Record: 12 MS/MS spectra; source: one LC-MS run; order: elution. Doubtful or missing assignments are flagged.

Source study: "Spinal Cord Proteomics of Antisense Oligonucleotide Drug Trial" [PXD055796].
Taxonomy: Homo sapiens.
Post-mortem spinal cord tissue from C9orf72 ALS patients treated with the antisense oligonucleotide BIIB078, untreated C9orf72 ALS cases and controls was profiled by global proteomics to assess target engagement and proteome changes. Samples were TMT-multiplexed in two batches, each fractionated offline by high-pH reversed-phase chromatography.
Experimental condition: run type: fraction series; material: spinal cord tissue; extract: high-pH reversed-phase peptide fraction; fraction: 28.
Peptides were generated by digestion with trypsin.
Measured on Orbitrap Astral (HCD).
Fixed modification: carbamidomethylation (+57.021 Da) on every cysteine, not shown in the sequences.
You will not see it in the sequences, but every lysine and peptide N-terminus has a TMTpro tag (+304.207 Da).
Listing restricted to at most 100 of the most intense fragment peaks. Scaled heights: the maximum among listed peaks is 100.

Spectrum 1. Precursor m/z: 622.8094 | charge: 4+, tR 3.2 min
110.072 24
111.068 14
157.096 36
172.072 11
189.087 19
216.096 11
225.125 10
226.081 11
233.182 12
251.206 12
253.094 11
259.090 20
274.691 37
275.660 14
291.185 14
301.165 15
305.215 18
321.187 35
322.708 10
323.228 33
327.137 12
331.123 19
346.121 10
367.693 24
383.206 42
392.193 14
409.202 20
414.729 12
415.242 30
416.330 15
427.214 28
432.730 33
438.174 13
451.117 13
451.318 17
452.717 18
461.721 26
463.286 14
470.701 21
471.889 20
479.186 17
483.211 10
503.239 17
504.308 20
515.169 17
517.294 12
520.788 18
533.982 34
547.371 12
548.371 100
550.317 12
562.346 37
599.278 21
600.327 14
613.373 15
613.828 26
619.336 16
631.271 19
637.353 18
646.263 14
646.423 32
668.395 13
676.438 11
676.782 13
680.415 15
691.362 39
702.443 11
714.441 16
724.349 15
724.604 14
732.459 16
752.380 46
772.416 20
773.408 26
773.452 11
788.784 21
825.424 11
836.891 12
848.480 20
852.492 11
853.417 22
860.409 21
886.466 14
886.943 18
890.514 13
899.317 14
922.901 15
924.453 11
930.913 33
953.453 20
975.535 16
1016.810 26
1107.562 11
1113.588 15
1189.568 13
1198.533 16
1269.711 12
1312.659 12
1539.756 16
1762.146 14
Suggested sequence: SASSDTSEELN[Deamidated]SQDSPPK
Reliability: 70%
Next best: SASSDTSEELNSQ[Deamidated]DSPPK 15%
Species: Homo sapiens
Peak labels (first sequence):
y2++: 274.691
whole tag: 305.215
internal N[Deamidated]SQ: 331.123
y5-H2O++: 415.242
y1: 451.318
b2: 463.286
y2: 548.371
b3: 550.317
b4-H2O: 619.336
b4: 637.353
y4-H2O: 714.441
y4: 732.459
b5: 752.380
a6: 825.424
b6: 853.417
y13-NH3++: 860.409
y6: 975.535
b9: 1198.533

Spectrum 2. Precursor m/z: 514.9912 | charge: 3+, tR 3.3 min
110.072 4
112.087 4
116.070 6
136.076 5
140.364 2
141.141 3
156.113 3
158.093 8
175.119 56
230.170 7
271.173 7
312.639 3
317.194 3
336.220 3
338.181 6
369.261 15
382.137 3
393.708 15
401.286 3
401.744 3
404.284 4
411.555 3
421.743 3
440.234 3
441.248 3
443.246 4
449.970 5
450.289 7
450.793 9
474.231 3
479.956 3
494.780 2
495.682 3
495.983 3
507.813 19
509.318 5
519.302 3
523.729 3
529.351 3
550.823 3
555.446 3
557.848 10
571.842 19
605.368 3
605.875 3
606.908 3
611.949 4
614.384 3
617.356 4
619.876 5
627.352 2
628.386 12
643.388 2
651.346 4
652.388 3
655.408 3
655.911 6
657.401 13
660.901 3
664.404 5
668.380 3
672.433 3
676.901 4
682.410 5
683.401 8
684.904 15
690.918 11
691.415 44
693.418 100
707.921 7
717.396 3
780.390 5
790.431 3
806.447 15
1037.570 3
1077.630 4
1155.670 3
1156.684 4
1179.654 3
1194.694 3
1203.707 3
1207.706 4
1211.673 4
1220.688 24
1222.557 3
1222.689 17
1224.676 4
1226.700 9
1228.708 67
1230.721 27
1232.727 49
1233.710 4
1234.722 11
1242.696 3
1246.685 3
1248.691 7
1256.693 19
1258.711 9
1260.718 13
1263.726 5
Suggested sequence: KYNQLLR
Reliability: 99%
Next best: none
PTMs: only the fixed ones; Species: Homo sapiens; Specificity: one end was not made by the enzyme
Peak labels:
immonium R-NH3: 112.087
immonium Y: 136.076
y1-NH3: 158.093
y1: 175.119
y2-NH3: 271.173
b1++: 369.261
y3: 401.286
b2++: 450.793
b3++: 507.813
precursor-NH3+++: 509.318
y4: 529.351
b4++: 571.842
b5-NH3++: 619.876
b5++: 628.386
y5: 643.388
y6: 806.447

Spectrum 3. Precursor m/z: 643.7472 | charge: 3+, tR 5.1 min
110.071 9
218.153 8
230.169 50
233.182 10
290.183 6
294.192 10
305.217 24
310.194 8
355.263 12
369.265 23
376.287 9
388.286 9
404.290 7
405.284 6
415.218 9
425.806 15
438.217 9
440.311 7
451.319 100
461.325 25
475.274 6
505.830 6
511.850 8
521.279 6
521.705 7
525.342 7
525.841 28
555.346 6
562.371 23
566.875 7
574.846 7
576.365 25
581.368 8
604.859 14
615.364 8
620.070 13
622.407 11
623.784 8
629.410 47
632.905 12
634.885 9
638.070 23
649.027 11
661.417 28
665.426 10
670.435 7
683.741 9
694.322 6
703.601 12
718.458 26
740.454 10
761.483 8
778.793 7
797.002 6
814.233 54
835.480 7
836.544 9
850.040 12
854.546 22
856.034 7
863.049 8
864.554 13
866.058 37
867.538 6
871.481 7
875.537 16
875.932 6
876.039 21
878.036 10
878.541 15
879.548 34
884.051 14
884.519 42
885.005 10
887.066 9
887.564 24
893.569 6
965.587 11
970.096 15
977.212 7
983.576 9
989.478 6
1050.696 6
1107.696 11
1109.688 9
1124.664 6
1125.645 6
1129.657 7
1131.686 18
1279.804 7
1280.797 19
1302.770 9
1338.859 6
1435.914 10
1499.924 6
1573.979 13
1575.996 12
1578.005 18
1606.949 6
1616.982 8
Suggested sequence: KLAETLGRK selected as M+1
Reliability: 90%
Next best: none
PTMs: only the fixed ones; Species: Homo sapiens
Peak labels:
b1++: 369.265
b2++: 425.806
y1: 451.319
b3++: 461.325
b4++: 525.841
b5++: 576.365
b6++: 632.905
b7++: 661.417
b4: 1050.696

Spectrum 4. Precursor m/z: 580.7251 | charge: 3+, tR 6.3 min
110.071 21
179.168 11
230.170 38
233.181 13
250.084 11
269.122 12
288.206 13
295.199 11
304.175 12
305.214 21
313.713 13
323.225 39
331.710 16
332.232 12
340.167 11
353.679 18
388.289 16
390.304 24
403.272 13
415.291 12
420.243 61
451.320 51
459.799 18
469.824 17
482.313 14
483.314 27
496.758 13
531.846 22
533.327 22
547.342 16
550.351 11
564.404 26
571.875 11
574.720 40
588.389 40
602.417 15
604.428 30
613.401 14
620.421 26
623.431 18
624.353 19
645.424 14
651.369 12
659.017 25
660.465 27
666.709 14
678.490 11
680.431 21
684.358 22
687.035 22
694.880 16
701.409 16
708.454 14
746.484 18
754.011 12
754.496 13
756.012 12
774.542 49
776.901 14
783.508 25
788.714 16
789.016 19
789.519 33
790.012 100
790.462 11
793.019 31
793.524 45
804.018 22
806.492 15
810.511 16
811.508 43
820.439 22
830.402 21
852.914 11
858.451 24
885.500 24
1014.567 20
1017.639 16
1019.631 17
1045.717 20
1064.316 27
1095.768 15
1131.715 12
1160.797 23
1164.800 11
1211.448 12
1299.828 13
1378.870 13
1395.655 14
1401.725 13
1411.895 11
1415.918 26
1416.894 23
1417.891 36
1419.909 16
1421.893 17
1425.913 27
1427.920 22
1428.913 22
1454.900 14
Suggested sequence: DIKPIIK selected as M+1
Reliability: 50%
Next best: DIKPLLK selected as M+1 50%
Mass alone cannot separate the I and L versions.
Peak labels (first sequence):
whole tag: 305.214
b1: 420.243
y1: 451.320
b3++: 483.314
b4++: 531.846
b2: 533.327
y2: 564.404
precursor-NH3+++: 574.720
b5++: 588.389
y6++: 660.465
y4: 774.542

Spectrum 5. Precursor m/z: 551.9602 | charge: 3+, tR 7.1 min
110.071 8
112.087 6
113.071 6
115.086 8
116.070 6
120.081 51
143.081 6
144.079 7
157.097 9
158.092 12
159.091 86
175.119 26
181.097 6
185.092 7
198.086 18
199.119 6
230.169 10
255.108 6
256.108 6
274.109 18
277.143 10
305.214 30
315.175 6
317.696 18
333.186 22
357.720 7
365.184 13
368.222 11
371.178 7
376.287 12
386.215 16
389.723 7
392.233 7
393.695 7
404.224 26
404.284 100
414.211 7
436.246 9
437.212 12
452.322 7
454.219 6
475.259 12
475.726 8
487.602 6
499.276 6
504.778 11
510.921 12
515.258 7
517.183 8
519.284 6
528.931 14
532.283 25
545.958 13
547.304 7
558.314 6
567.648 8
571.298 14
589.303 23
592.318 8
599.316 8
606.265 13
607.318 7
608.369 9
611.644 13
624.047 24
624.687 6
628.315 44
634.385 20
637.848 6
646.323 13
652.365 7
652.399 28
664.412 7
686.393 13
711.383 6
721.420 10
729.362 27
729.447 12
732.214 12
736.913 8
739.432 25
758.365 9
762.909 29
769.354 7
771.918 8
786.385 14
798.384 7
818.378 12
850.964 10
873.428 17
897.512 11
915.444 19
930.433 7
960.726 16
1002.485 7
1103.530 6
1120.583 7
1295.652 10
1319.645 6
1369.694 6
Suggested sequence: VFTSWT[Dehydrated]GGGAAASR
Reliability: 85%
Next best: none
PTMs: dehydration on T6; Species: Achromobacter lyticus
Peak labels:
immonium R-NH3: 112.087
internal AA-CO: 115.086
immonium F: 120.081
internal AA: 143.081
y1-NH3: 158.092
immonium W: 159.091
y1: 175.119
internal T[Dehydrated]GG: 198.086
internal T[Dehydrated]GGG: 255.108
whole tag: 305.214
y3-H2O: 315.175
y3: 333.186
y9++: 365.184
a1: 376.287
y4-H2O: 386.215
y4: 404.224
b1: 404.284
y5: 475.259
y6-NH3: 515.258
y6: 532.283
precursor-H2O+++: 545.958
y7-H2O: 571.298
y7: 589.303
y8-H2O: 628.315
b3-H2O: 634.385
y8: 646.323
b3: 652.399
b4-H2O: 721.420
y9: 729.362
b4: 739.432
y10: 915.444
y11: 1002.485
y12: 1103.530

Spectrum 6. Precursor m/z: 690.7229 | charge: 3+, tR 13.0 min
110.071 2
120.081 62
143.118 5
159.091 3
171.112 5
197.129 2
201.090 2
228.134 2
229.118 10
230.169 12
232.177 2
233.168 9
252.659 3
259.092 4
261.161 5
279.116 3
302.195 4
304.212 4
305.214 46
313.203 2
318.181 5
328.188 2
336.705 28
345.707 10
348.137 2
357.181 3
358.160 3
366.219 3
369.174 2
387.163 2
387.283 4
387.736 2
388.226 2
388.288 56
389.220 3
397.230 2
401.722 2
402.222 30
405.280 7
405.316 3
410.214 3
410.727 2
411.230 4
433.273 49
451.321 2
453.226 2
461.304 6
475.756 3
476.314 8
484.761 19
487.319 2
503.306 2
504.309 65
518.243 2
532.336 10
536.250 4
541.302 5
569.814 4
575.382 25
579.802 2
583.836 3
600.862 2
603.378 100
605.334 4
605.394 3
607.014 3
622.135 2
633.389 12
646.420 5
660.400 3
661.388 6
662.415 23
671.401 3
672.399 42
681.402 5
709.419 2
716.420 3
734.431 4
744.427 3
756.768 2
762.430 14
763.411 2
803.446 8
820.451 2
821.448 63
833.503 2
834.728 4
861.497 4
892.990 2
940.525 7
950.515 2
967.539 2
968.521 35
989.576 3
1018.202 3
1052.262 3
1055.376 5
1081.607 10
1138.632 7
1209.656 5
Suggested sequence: QAVSMFLGAVEE[Dehydrated]AK
Reliability: 55%
Next best: QAVSMFLGAVE[Dehydrated]EAK 25%
The fragments leave the site open.
Species: Homo sapiens
Peak labels (first sequence):
immonium F: 120.081
internal AV-CO: 143.118
internal AV: 171.112
internal GAV: 228.134
internal VE: 229.118
internal FL: 261.161
internal MF: 279.116
whole tag: 305.214
internal FLG: 318.181
internal FLGA: 389.220
a1: 405.280
b1: 433.273
y1: 451.321
a2: 476.314
b2: 504.309
a3: 575.382
b3: 603.378
y3: 633.389
b4-H2O: 672.399
y4-H2O: 744.427
y4: 762.430
b5-H2O: 803.446
b5: 821.448
y5: 861.497
a6: 940.525
b6-H2O: 950.515
b6: 968.521
b7: 1081.607
b8: 1138.632
b9: 1209.656

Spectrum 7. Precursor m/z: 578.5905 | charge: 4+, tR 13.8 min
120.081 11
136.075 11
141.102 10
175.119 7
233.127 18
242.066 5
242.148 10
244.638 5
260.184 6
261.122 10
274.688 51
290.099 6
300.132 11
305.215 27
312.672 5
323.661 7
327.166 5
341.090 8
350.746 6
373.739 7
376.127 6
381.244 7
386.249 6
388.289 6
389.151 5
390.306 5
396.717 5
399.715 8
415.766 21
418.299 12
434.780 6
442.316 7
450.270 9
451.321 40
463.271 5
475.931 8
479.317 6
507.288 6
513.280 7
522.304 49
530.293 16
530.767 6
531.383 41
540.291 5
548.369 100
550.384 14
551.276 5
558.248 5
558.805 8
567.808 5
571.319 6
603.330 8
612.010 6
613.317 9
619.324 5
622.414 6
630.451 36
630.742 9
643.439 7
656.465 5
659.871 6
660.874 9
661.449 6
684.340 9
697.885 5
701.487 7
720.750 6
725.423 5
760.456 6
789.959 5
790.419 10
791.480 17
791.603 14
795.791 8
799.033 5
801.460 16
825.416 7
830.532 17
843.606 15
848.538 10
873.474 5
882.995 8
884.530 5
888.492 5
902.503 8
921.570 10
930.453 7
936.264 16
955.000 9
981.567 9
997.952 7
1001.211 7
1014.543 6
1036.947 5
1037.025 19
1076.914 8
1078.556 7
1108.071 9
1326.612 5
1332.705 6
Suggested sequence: LLVAESCGALAPYLPK selected as M+1
Reliability: 99%
Next best: none
PTMs: only the fixed ones; Species: Homo sapiens
Peak labels:
immonium Y: 136.075
internal GAL: 242.148
y2++: 274.688
whole tag: 305.215
internal SCGA: 376.127
a1: 390.306
b1: 418.299
y1: 451.321
b2: 531.383
y2: 548.369
b3: 630.451
y3: 661.449
b4: 701.487
b5: 830.532
y5: 921.570

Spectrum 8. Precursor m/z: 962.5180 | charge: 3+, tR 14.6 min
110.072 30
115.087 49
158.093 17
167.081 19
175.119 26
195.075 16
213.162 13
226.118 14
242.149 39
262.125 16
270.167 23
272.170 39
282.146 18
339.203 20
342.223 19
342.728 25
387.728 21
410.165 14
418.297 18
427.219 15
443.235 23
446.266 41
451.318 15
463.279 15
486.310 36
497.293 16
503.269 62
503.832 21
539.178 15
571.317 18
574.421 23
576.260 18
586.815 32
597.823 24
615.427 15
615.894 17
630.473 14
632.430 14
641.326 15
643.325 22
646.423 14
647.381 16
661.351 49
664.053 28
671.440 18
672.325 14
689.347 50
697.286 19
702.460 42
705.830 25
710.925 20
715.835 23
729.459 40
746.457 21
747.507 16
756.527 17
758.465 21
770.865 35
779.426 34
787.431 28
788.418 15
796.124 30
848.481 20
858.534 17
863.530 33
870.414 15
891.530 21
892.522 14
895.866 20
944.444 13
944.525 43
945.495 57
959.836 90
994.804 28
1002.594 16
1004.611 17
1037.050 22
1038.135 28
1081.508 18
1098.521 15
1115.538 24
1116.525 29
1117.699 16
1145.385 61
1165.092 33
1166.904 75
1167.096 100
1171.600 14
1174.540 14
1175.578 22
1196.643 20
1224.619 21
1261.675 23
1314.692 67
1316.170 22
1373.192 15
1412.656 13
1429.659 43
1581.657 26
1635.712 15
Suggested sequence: ILTCVLLPQLPSEPTCQENLPR selected as M+3
Reliability: 20%
Next best: ILTCVLLPQLPSEPTCQEN[Deamidated]LPR selected as M+2 15%; ILTCVLLPQLPSEPTCQ[Deamidated]ENLPR selected as M+2 5%; ILTCVLLPQ[Deamidated]LPSEPTCQENLPR selected as M+2 5%
The extra dalton could be deamidation or an isotope peak.
Peak labels (first sequence):
y1-NH3: 158.093
y1: 175.119
y2: 272.170
b1: 418.297
b3: 632.430
y12-NH3++: 705.830
y13++: 770.865
a5: 863.530
b5: 891.530
b6: 1004.611
y18-H2O++: 1037.050
b7: 1117.699
y21-NH3++: 1224.619

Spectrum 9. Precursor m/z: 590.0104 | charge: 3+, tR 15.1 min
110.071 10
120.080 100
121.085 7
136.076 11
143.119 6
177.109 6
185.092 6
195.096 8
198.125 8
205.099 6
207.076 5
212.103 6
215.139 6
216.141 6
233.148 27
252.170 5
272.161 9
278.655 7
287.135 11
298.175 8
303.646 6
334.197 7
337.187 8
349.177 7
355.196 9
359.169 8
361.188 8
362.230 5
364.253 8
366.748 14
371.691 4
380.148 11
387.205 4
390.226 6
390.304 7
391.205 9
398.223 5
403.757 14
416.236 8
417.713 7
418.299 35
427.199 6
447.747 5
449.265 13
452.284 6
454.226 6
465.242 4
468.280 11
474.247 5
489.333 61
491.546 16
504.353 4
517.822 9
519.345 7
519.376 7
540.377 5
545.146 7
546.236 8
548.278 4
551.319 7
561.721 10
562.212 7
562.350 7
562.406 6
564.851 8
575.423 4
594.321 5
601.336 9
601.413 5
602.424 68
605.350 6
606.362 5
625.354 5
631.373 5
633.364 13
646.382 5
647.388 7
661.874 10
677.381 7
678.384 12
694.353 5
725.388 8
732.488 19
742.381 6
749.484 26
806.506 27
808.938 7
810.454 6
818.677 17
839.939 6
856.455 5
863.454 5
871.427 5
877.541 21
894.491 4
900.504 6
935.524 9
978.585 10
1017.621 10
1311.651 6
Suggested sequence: IAIFGATGQTGLTTL
Reliability: 99%
Next best: none
PTMs: only the fixed ones; Species: Homo sapiens; Specificity: one end was not made by the enzyme
Peak labels:
immonium F: 120.080
immonium F isotope: 121.085
y2-H2O: 215.139
y2: 233.148
internal TGL: 272.161
internal TGQ: 287.135
y3: 334.197
a1: 390.304
b1: 418.299
b2: 489.333
b3: 602.424
y6: 605.350
b4: 749.484
b5: 806.506
b6: 877.541
b7: 978.585

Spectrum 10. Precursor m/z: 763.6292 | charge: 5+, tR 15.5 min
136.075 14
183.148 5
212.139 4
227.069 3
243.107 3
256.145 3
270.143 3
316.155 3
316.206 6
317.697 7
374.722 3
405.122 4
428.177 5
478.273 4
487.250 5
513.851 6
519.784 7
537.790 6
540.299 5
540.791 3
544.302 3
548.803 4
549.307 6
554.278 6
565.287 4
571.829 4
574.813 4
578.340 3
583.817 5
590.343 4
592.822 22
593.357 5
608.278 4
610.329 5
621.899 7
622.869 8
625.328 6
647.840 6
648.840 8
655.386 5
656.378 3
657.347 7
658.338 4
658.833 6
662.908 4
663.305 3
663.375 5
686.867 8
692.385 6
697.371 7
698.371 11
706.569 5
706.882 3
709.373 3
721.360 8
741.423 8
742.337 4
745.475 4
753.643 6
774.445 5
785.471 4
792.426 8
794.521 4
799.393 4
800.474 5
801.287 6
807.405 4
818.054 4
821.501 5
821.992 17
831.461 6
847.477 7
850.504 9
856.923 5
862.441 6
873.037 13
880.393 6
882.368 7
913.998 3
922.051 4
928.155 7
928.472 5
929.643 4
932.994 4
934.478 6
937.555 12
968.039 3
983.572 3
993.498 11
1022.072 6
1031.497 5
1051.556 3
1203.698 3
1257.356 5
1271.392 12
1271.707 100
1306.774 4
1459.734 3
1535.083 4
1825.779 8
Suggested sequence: ATWESNYFGVPLTTVVTPEKPIPIFIER selected as M+1
Reliability: 35%
Next best: none
Peak labels:
immonium Y: 136.075
b3: 663.375
y6: 774.445
y18+++: 785.471
b4: 792.426
y11++: 821.992
y13++: 922.051
b6: 993.498
precursor+++: 1271.707
b10: 1459.734

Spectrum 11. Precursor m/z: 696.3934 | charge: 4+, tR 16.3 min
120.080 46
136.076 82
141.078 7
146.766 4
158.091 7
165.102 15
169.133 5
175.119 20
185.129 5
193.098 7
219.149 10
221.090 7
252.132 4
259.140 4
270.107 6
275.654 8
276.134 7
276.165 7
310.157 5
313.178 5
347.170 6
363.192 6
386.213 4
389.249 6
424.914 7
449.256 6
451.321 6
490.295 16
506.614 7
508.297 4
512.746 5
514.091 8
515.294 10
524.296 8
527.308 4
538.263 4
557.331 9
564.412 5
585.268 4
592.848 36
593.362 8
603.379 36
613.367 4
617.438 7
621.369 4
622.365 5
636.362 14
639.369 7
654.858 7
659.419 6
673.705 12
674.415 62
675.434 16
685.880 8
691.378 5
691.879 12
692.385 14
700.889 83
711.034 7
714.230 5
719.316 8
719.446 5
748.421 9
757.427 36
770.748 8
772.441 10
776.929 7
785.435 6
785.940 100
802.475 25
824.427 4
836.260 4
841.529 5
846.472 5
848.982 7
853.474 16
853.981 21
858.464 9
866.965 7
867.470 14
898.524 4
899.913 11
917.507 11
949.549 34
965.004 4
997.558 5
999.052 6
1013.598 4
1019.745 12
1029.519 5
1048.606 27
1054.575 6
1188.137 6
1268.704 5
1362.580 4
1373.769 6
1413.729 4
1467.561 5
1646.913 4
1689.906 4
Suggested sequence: LRDPEVVASELGYVFQAITLTR selected as M+1
Reliability: 99%
Next best: none
PTMs: only the fixed ones; Species: Homo sapiens
Peak labels:
immonium F: 120.080
immonium Y: 136.076
y1-NH3: 158.091
y1: 175.119
internal AI: 185.129
internal GY-CO: 193.098
internal GY: 221.090
y2-NH3: 259.140
internal FQ: 276.134
y2: 276.165
internal FQA: 347.170
y3: 389.249
b5-H2O++: 449.256
y4: 490.295
internal YVFQ: 538.263
b7++: 557.331
b8++: 592.848
y5: 603.379
b9++: 636.362
y6: 674.415
precursor-NH3++++: 691.879
b10++: 700.889
b11-H2O++: 748.421
b11++: 757.427
b12-H2O++: 776.929
b12++: 785.940
y7: 802.475
b13-H2O++: 858.464
b13++: 867.470
y8: 949.549
b6-NH3: 997.558
y9: 1048.606
b16++: 1054.575
b19-H2O++: 1188.137
y11: 1268.704

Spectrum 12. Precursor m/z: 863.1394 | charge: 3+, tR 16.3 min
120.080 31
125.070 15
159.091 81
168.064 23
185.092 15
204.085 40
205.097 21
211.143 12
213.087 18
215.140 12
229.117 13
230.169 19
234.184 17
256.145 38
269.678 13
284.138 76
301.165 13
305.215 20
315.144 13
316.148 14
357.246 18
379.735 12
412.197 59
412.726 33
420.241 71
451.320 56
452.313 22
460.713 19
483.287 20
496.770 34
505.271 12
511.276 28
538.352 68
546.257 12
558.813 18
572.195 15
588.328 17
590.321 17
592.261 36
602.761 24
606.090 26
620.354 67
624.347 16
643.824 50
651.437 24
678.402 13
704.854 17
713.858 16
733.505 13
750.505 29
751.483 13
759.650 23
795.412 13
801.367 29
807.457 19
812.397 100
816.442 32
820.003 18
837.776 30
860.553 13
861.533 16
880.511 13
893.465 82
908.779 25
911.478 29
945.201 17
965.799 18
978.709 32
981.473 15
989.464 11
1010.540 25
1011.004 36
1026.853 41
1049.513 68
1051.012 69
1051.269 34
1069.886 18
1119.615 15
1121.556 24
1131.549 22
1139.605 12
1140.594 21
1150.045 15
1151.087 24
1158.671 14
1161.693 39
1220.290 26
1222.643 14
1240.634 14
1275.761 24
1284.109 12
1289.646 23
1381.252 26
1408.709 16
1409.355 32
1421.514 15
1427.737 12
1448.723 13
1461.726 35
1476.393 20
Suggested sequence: N[Deamidated]SLFGSVETWPWQVLSK
Reliability: 99%
Next best: none
PTMs: deamidation on N1; Species: Homo sapiens
Peak labels:
immonium F: 120.080
immonium W: 159.091
y2++: 269.678
whole tag: 305.215
internal SVE: 316.148
internal PWQ: 412.197
b1: 420.241
y1: 451.320
y2: 538.352
b3: 620.354
internal PWQVL: 624.347
y3: 651.437
y4: 750.505
y5-H2O: 860.553
y5-NH3: 861.533
b6-H2O: 893.465
b6: 911.478
b7: 1010.540
y7: 1161.693
b9: 1240.634
b10-H2O: 1408.709